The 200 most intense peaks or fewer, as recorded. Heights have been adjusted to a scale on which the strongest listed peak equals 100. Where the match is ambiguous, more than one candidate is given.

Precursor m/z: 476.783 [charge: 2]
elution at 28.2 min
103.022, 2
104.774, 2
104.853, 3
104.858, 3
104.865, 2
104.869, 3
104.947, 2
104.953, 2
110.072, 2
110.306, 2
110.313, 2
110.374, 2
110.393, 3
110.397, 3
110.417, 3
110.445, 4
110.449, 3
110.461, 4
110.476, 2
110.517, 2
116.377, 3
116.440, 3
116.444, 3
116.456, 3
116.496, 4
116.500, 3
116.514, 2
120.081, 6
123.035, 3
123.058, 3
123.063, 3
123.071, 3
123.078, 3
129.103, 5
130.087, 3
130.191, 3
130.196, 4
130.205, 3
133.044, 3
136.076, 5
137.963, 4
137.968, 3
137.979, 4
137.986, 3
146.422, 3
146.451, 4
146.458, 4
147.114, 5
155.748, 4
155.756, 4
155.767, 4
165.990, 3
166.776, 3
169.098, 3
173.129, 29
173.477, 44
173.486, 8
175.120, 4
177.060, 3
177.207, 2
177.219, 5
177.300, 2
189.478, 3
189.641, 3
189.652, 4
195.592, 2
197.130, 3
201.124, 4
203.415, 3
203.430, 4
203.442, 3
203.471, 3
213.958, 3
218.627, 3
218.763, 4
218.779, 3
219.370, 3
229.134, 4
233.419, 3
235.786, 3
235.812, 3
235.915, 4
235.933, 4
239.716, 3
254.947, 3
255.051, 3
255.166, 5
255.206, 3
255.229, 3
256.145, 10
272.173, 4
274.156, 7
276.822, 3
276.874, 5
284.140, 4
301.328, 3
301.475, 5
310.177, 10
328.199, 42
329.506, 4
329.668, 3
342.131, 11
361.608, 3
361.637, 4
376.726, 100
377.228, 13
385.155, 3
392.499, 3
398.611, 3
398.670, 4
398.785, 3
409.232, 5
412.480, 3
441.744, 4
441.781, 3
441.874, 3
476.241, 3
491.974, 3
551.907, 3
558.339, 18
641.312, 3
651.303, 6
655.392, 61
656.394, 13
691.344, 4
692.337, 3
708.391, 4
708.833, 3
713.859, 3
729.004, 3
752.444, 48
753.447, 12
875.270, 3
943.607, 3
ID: SLPPAQAIR (moderate)
Observed mass: 951.551 Da
Assignments:
  376.726 y7++
  655.392 y6
  752.444 y7
  328.199 y6++
  173.129 a2
  558.339 y5
  377.228 y7++ isotope
  656.394 y6 isotope
  753.447 y7 isotope
  175.120 y1
  201.124 b2
  169.098 internal PA

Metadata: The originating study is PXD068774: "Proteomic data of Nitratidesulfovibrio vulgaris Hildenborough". organism=Nitratidesulfovibrio vulgaris str. Hildenborough. Experimental condition: strain: Hildenborough DSM 644; material: whole cell pellet; treatment: no sulfamethoxazole; dose: 0 µM; medium: hydrogen, acetate, sulfate; time: day 31, late stationary phase; extract: tryptic digest of crude extract. Protease for the digest: trypsin. Instrument = Orbitrap Fusion; fragmentation = HCD.